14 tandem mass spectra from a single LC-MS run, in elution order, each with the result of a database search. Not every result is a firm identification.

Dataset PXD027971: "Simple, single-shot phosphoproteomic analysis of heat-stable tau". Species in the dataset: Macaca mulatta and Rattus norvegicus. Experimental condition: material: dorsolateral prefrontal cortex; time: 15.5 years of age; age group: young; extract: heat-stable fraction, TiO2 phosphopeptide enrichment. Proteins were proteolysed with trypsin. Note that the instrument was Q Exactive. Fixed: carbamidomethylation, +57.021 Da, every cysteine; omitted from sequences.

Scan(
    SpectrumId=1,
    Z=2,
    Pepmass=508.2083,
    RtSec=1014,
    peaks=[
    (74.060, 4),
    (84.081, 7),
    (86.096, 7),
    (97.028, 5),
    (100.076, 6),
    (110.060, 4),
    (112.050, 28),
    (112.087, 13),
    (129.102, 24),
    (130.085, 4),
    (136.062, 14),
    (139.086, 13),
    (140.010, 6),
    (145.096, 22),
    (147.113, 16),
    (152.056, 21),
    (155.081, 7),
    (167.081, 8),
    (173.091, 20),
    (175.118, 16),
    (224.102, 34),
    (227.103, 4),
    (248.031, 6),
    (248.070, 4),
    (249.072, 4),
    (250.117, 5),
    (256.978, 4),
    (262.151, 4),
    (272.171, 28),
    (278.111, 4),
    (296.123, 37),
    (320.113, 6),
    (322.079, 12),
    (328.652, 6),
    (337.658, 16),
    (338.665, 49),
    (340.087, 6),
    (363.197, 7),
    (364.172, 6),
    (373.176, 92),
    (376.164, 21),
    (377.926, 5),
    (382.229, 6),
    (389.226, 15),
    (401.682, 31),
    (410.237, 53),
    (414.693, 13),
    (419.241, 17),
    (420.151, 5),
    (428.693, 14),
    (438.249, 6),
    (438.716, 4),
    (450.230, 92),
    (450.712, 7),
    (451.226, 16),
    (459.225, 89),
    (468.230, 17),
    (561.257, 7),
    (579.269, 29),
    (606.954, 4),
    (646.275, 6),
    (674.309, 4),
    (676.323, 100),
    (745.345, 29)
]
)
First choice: ATS(+79.97)PESTSR
Confidence: 99%
Other candidates: none close
Modified residues: phosphorylation on S3 | Formula: C36H63N12O20P | Order not shown by the fragments: A1-T2
Assignments: 175.118 -> y1, 262.151 -> y2, 363.197 -> y3, 450.230 -> y4, 579.269 -> y5, 676.323 -> y6, 338.665 -> y6^2, 173.091 -> b2, 340.087 -> b3, 561.257 -> y5-H2O, 745.345 -> y7-H3PO4, 373.176 -> y7-H3PO4^2, 155.081 -> b2-H2O, 322.079 -> b3-H2O, 145.096 -> a2, 227.103 -> PE internal, 74.060 -> Imm-T, 112.087 -> Imm-R-NH3

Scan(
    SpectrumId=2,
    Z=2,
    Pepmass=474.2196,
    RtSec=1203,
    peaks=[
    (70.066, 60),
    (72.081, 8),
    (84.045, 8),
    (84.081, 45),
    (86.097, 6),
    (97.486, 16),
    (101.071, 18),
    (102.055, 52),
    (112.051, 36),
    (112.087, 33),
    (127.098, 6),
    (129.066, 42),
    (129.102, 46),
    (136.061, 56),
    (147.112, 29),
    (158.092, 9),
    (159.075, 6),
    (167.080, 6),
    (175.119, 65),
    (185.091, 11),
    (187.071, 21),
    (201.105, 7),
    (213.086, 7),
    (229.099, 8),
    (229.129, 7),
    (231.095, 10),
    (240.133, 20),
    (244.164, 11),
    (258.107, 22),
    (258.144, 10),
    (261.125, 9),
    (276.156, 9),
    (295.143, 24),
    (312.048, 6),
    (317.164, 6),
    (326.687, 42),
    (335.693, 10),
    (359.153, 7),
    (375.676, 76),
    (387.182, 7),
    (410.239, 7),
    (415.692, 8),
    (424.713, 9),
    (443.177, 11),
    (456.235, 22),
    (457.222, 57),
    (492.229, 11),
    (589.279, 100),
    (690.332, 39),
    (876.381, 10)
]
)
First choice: AGETPSEEK
Confidence: 99%
Other candidates: none close
Modified residues: none | Formula: C38H62N10O18 | Order not shown by the fragments: S6-E7
Assignments: 147.112 -> y1, 276.156 -> y2, 492.229 -> y4, 589.279 -> y5, 295.143 -> y5^2, 690.332 -> y6, 876.381 -> y8, 129.066 -> b2, 258.107 -> b3, 359.153 -> b4, 129.102 -> y1-H2O, 258.144 -> y2-H2O, 387.182 -> y3-H2O, 101.071 -> a2, 443.177 -> PSEE internal, 70.066 -> Imm-P, 84.045 -> Imm-E-H2O, 84.081 -> Imm-K-NH3, 102.055 -> Imm-E

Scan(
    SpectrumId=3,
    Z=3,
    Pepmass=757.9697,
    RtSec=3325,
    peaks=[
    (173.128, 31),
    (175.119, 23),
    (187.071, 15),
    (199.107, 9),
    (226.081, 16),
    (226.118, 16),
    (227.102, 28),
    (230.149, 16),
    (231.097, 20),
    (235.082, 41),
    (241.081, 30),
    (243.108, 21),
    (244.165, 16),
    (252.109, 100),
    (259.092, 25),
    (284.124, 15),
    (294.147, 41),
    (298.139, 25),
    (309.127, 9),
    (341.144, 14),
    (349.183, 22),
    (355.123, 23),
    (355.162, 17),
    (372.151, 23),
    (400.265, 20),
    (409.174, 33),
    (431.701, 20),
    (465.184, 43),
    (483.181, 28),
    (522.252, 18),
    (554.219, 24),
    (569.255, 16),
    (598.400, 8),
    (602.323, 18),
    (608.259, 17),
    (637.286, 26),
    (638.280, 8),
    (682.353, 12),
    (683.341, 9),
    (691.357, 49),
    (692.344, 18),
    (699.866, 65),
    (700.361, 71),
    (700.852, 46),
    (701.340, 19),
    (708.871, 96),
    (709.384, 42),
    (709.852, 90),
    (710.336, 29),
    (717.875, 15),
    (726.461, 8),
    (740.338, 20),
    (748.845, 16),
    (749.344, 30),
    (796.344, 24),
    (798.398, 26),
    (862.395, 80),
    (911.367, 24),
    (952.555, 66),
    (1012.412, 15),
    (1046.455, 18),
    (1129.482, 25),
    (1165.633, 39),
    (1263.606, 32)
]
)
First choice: EENQAGPEATTS(+79.97)DPQDLDM(+15.99)K
Confidence: 70%
Other candidates: EENQAGPEATT(+79.97)SDPQDLDM(+15.99)K 10%; EENQAGPEAT(+79.97)TSDPQDLDM(+15.99)K 10%
Positional isomers that this scan does not fully resolve.
Assignments (first sequence): 294.147 -> y2, 409.174 -> y3, 637.286 -> y5, 862.395 -> y7, 431.701 -> y7^2, 259.092 -> b2, 230.149 -> y2-CH4SO, 701.340 -> y6-CH4SO, 798.398 -> y7-CH4SO, 241.081 -> b2-H2O, 355.123 -> b3-H2O, 483.181 -> b4-H2O, 554.219 -> b5-H2O, 231.097 -> a2, 226.118 -> AGP internal, 284.124 -> GPE internal, 298.139 -> PEA internal, 341.144 -> DPQ internal, 355.162 -> AGPE internal, 372.151 -> ENQ internal, 569.255 -> PQDLD internal

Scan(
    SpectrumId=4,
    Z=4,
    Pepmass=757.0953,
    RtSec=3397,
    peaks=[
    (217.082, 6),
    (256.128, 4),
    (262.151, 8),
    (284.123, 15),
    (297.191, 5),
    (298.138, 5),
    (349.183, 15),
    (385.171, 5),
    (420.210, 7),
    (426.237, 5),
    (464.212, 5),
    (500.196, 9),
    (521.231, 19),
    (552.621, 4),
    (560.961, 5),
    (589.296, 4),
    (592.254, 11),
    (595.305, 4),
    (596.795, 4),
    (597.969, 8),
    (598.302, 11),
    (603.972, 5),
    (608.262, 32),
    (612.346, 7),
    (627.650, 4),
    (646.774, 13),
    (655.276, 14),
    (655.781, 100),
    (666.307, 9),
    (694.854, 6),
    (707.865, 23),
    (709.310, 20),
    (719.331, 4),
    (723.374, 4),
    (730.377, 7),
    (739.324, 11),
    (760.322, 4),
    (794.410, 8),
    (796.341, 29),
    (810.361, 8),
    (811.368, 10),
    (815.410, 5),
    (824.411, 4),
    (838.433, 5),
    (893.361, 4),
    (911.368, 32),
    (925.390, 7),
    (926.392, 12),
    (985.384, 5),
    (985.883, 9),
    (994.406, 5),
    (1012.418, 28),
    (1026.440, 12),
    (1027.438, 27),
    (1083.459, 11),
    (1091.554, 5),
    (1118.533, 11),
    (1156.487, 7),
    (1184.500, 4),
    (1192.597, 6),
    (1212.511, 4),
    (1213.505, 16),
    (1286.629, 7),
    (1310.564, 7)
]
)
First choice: QEKPAEKPAETPVATS(+79.97)PTATDSTSGDSSR
Confidence: 70%
Other candidates: QEKPAEKPAETPVAT(+79.97)SPTATDSTSGDSSR 10%; something else 20%
Positional isomers that this scan does not fully resolve.
Assignments (first sequence): 262.151 -> y2, 349.183 -> y3, 464.212 -> y4, 521.231 -> y5, 608.262 -> y6, 709.310 -> y7, 796.341 -> y8, 911.368 -> y9, 1012.418 -> y10, 1083.459 -> y11, 1184.500 -> y12, 893.361 -> y9-H2O, 994.406 -> y10-H2O, 811.368 -> y17-H3PO4^2, 666.307 -> b6-NH3, 794.410 -> b7-NH3, 596.795 -> b11-NH3^2, 694.854 -> b13-NH3^2, 730.377 -> b14-NH3^2, 297.191 -> KPA internal, 298.138 -> PAE internal, 426.237 -> EKPA internal, 595.305 -> PAETPV internal

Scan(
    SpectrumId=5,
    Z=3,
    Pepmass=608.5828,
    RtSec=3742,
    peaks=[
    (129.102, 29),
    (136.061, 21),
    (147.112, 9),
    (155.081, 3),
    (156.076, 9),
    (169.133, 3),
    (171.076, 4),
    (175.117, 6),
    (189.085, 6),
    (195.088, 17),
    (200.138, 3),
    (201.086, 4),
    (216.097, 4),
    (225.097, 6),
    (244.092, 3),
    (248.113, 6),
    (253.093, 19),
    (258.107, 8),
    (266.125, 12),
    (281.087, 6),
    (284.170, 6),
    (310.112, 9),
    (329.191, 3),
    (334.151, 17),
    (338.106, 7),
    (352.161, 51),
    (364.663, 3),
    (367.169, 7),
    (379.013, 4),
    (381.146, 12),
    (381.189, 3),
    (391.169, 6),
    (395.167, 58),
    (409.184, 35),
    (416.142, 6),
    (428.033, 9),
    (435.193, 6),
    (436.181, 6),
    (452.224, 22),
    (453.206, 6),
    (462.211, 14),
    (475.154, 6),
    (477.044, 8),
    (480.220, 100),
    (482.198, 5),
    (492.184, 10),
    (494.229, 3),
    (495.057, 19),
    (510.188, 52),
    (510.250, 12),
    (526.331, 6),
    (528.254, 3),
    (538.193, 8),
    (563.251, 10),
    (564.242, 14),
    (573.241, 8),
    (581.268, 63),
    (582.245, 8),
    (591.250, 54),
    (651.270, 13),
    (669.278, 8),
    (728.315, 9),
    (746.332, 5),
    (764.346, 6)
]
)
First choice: ESVHESIDTMS(+79.97)PM(+15.99)HK
Confidence: 85%
Other candidates: something else 15%
Modified residues: phosphorylation on S11 and oxidation on M13 | Formula: C71H115N20O30PS2 | Order not shown by the fragments: E1-H4, I7-S11, P12-M13
Assignments: 147.112 -> y1, 284.170 -> y2, 528.254 -> y4, 453.206 -> b4, 582.245 -> b5, 669.278 -> b6, 129.102 -> y1-H2O, 728.315 -> y6-H3PO4, 364.663 -> y6-H3PO4^2, 435.193 -> b4-H2O, 564.242 -> b5-H2O, 651.270 -> b6-H2O, 764.346 -> b7-H2O, 189.085 -> a2

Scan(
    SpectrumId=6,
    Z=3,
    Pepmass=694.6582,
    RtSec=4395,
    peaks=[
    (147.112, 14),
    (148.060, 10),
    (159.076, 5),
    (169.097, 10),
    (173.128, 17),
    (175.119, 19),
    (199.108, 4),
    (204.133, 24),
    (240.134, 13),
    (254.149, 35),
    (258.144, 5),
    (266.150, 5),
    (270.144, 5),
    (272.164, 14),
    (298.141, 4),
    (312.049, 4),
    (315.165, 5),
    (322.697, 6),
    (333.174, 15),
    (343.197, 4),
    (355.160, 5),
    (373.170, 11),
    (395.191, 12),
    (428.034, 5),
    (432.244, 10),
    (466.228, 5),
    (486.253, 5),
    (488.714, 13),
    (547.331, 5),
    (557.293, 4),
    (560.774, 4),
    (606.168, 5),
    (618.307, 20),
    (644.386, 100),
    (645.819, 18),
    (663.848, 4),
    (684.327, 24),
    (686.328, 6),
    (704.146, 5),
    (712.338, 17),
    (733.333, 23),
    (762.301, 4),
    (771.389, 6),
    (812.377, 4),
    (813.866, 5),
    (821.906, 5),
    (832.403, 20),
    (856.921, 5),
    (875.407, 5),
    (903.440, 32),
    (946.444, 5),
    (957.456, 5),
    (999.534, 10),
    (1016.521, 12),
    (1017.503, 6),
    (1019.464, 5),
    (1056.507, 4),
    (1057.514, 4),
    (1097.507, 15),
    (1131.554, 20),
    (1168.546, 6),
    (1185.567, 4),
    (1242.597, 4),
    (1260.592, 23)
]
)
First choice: ASIANSDGPTAGSQT(+79.97)PPFKR
Confidence: 55%
Other candidates: ASIANSDGPTAGS(+79.97)QTPPFKR 30%
Positional isomers that this scan does not fully resolve.
Assignments (first sequence): 175.119 -> y1, 547.331 -> y4, 644.386 -> y5, 322.697 -> y5^2, 1097.507 -> y9, 1168.546 -> y10, 712.338 -> y13^2, 159.076 -> b2, 343.197 -> b4, 999.534 -> y9-H3PO4, 856.921 -> y17-H3PO4^2, 254.149 -> b3-H2O, 270.144 -> PTA internal

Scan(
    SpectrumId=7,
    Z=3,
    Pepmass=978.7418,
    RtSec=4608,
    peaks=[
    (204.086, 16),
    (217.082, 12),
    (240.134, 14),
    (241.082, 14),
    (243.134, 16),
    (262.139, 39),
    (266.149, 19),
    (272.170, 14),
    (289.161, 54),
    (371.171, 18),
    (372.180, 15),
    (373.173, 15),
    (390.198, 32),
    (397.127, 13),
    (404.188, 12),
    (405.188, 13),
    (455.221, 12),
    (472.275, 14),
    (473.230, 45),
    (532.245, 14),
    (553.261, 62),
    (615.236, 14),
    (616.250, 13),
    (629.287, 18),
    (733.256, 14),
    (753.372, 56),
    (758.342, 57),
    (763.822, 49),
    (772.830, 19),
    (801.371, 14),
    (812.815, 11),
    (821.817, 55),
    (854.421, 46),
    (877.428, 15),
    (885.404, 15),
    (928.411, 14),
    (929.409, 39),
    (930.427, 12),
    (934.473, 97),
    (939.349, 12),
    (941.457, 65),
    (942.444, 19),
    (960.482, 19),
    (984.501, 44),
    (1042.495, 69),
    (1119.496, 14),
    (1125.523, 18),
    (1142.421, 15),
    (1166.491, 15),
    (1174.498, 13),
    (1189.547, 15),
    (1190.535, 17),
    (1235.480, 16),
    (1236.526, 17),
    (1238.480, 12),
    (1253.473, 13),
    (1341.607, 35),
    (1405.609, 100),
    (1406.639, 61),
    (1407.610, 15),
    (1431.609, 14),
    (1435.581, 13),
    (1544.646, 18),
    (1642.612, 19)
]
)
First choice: SEKQSS(+79.97)PDQVS(+79.97)PVSEM(+15.99)TSTSLYQDK
Confidence: 75%
Other candidates: SEKQS(+79.97)SPDQVS(+79.97)PVSEM(+15.99)TSTSLYQDK 20%
Positional isomers that this scan does not fully resolve.
Assignments (first sequence): 262.139 -> y2, 390.198 -> y3, 553.261 -> y4, 753.372 -> y6, 854.421 -> y7, 941.457 -> y8, 1042.495 -> y9, 1189.547 -> y10, 1405.609 -> y12, 801.371 -> y14^2, 217.082 -> b2, 473.230 -> b4, 939.349 -> b8, 1166.491 -> b10, 373.173 -> y3-NH3, 1341.607 -> y12-CH4SO, 885.404 -> y16-H3PO4^2, 455.221 -> b4-H2O, 629.287 -> b6-H3PO4, 1235.480 -> b11-H3PO4, 1431.609 -> b13-H3PO4

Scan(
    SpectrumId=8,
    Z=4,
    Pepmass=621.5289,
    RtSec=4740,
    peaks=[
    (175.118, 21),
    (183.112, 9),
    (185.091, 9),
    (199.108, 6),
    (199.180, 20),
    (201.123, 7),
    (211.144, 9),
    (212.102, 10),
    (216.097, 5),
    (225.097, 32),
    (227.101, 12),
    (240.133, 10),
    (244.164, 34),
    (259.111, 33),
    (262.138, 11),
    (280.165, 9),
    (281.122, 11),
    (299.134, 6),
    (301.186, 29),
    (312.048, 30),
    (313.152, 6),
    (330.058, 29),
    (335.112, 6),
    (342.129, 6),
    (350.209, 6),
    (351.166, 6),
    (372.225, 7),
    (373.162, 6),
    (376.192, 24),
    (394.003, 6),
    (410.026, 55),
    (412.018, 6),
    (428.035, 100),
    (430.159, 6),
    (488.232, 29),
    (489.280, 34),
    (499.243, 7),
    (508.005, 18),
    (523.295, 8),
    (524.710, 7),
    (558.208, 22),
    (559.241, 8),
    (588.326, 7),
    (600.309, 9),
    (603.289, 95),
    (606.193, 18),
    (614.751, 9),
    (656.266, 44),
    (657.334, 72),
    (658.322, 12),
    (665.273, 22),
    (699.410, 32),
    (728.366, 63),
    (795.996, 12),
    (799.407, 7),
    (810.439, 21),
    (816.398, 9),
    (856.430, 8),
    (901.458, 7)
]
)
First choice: SHTS(+79.97)EGAHLDITPNSGAAGNNAGPK
Confidence: 50%
Other candidates: SHT(+79.97)SEGAHLDITPNSGAAGNNAGPK 35%; S(+79.97)HTSEGAHLDITPNSGAAGNNAGPK 10%
Positional isomers that this scan does not fully resolve.
Assignments (first sequence): 244.164 -> y2, 301.186 -> y3, 372.225 -> y4, 600.309 -> y6, 657.334 -> y7, 728.366 -> y8, 799.407 -> y9, 856.430 -> y10, 225.097 -> b2, 558.208 -> b10^2, 614.751 -> b11^2, 665.273 -> b12^2, 656.266 -> b12-H2O^2, 216.097 -> SGA internal, 281.122 -> PNS-H2O internal, 299.134 -> PNS internal, 313.152 -> TPN internal

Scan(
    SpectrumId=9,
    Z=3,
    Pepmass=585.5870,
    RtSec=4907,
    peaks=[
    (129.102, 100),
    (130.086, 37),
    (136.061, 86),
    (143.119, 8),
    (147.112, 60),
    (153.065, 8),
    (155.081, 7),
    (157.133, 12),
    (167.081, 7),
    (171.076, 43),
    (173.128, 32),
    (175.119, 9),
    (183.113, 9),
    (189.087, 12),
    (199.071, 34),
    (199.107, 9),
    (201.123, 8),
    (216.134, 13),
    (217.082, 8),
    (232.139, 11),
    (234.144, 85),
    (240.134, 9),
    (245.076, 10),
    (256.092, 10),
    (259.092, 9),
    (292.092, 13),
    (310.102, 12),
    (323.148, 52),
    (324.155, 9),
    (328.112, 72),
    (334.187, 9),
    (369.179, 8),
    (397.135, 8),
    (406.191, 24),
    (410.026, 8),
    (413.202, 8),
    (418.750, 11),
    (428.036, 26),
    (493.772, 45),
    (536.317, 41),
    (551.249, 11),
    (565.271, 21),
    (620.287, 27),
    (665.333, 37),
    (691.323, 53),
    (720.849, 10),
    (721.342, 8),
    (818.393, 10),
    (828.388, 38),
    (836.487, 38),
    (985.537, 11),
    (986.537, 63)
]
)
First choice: S(+79.97)EESLTSLHAVDGDSK
Confidence: 95%
Other candidates: none close
Modified residues: phosphorylation on S1 | Formula: C68H112N19O33P | Order not shown by the fragments: S1-E3, S4-L5, T6-L8, V11-D12, G13-D14
Assignments: 147.112 -> y1, 234.144 -> y2, 406.191 -> y4, 620.287 -> y6, 691.323 -> y7, 828.388 -> y8, 565.271 -> y11^2, 665.333 -> y13^2, 129.102 -> y1-H2O, 130.086 -> y1-NH3, 216.134 -> y2-H2O, 720.849 -> y14-H2O^2, 721.342 -> y14-NH3^2, 199.071 -> b2-H3PO4, 328.112 -> b3-H3PO4

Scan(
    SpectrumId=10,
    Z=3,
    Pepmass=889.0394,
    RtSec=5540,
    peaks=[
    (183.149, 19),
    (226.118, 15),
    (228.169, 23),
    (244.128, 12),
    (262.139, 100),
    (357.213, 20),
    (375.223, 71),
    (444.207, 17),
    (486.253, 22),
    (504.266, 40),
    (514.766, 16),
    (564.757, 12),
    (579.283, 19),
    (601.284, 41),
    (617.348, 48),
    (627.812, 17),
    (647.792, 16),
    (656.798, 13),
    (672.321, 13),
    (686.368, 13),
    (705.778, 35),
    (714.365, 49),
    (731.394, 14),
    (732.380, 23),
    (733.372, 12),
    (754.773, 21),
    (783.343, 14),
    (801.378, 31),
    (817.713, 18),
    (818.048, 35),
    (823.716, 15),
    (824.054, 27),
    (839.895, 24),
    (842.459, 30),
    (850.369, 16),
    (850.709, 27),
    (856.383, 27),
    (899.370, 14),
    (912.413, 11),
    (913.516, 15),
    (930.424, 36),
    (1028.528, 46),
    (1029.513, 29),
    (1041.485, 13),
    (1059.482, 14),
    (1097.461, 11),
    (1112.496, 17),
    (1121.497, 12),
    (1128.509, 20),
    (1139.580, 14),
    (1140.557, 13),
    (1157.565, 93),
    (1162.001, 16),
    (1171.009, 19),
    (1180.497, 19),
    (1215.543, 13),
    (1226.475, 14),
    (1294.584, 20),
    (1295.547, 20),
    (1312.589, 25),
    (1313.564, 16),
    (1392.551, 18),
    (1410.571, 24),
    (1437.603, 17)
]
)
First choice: KVEEDLKADEPSS(+79.97)EES(+79.97)DLEIDK
Confidence: 75%
Other candidates: KVEEDLKADEPS(+79.97)SEES(+79.97)DLEIDK 25%
Positional isomers that this scan does not fully resolve.
Assignments (first sequence): 262.139 -> y2, 375.223 -> y3, 504.266 -> y4, 617.348 -> y5, 732.380 -> y6, 899.370 -> y7, 754.773 -> y12^2, 228.169 -> b2, 357.213 -> b3, 486.253 -> b4, 601.284 -> b5, 714.365 -> b6, 842.459 -> b7, 1028.528 -> b9, 514.766 -> b9^2, 1157.565 -> b10, 579.283 -> b10^2, 627.812 -> b11^2, 244.128 -> y2-H2O, 1059.482 -> y9-H3PO4, 1226.475 -> y10-H3PO4, 1410.571 -> y12-H3PO4, 686.368 -> a6, 856.383 -> precursor-H3PO4^3, 444.207 -> KADE internal

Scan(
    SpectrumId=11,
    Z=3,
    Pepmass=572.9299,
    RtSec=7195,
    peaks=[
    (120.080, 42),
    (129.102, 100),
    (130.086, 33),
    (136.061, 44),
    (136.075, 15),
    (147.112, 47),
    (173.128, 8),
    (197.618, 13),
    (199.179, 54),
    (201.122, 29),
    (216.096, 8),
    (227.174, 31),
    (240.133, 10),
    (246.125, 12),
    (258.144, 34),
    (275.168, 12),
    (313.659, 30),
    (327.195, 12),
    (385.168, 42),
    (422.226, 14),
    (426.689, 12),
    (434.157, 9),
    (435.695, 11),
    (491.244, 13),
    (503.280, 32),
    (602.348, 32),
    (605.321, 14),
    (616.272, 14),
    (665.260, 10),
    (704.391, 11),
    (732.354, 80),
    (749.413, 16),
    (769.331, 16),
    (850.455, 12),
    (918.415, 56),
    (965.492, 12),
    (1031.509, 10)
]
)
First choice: RQHS(+79.97)YDTFVDLQK
Confidence: 99%
Other candidates: none close
Modified residues: phosphorylation on S4 | Formula: C72H110N21O26P | Order not shown by the fragments: R1-H3, S4-Y5
Assignments: 147.112 -> y1, 275.168 -> y2, 503.280 -> y4, 602.348 -> y5, 749.413 -> y6, 850.455 -> y7, 965.492 -> y8, 422.226 -> b3, 434.157 -> b6^2, 665.260 -> b10^2, 129.102 -> y1-H2O, 130.086 -> y1-NH3, 258.144 -> y2-NH3, 491.244 -> b4-H3PO4, 246.125 -> b4-H3PO4^2, 769.331 -> b6-H3PO4, 385.168 -> b6-H3PO4^2, 435.695 -> b7-H3PO4^2, 616.272 -> b10-H3PO4^2, 120.080 -> Imm-F, 136.075 -> Imm-Y

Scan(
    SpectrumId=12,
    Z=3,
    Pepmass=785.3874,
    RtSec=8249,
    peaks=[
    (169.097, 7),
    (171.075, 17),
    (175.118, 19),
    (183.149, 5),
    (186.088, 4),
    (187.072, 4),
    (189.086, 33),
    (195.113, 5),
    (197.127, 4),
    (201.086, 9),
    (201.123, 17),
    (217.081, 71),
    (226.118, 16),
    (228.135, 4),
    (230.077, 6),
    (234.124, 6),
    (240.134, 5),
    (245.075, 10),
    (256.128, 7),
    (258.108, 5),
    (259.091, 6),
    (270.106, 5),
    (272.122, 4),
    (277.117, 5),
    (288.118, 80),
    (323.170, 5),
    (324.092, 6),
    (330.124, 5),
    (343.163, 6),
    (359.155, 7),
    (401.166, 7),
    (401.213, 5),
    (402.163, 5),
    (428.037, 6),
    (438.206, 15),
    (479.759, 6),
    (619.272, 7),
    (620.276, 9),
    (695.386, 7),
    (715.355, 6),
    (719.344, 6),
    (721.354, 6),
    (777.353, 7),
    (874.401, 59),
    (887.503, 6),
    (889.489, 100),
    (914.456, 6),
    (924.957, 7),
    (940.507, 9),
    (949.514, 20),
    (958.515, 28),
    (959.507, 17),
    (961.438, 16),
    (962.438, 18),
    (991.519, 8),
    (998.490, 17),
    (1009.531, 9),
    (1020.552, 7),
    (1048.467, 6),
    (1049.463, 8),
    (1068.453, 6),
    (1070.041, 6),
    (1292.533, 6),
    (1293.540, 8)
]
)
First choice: SEAAPASLEGGSLKS(+79.97)PPPFLYR
Confidence: 90%
Other candidates: none close
Modified residues: phosphorylation on S15 | Formula: C103H161N26O35P | Order not shown by the fragments: S1-E2, P5-A6, S7-S15, P18-Y21
Assignments: 175.118 -> y1, 695.386 -> y5, 889.489 -> y7, 914.456 -> y16^2, 998.490 -> y18^2, 217.081 -> b2, 288.118 -> b3, 359.155 -> b4, 958.515 -> y8-H3PO4, 479.759 -> y8-H3PO4^2, 949.514 -> y18-H3PO4^2, 1020.552 -> y20-H3PO4^2, 270.106 -> b3-H2O, 189.086 -> a2, 169.097 -> AP internal, 187.072 -> EG internal, 195.113 -> PP internal, 201.086 -> EA internal, 201.123 -> SL internal, 240.134 -> AAP internal, 256.128 -> PAS internal, 272.122 -> EAA internal

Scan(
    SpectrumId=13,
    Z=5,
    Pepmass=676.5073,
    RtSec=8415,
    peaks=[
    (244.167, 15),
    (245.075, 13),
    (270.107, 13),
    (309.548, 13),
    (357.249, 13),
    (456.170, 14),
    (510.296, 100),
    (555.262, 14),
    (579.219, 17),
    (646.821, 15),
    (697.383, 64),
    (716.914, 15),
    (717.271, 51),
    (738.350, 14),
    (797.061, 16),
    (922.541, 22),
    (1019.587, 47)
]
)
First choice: S(+79.97)LENETLNKEEDCHS(+79.97)PTSKPPKPDQPLK
Confidence: 35%
Other candidates: SLENET(+79.97)LNKEEDCHS(+79.97)PTSKPPKPDQPLK 10%; something else 55%
Positional isomers that this scan does not fully resolve.
Assignments (first sequence): 357.249 -> y3, 697.383 -> y6, 922.541 -> y8, 1019.587 -> y9, 510.296 -> y9^2, 716.914 -> y13^2, 245.075 -> ED internal

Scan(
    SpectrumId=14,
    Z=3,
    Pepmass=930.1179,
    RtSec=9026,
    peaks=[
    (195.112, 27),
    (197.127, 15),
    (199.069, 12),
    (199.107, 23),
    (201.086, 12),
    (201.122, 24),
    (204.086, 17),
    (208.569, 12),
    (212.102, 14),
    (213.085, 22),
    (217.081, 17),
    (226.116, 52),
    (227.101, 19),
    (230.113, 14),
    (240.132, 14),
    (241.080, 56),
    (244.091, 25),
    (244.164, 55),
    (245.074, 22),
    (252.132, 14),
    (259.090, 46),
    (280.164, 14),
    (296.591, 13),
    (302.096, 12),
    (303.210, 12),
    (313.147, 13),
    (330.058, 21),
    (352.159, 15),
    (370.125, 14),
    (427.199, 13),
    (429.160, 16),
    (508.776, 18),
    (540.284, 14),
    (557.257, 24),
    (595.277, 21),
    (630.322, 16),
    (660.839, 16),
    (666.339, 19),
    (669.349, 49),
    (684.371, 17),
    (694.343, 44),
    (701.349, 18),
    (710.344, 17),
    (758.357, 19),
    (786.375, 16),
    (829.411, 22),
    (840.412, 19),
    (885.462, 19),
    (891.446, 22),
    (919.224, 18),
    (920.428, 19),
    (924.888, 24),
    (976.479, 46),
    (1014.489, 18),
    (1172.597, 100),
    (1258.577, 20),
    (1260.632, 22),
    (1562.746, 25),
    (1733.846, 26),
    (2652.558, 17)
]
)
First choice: RSNS(+79.97)APLIHGLSDTSPVFQAEAPSAR
Confidence: 55%
Other candidates: RS(+79.97)NSAPLIHGLSDTSPVFQAEAPSAR 35%
Positional isomers that this scan does not fully resolve.
Assignments (first sequence): 630.322 -> y6, 701.349 -> y7, 829.411 -> y8, 976.479 -> y9, 1172.597 -> y11, 1562.746 -> y15, 557.257 -> b10^2, 427.199 -> b4-H3PO4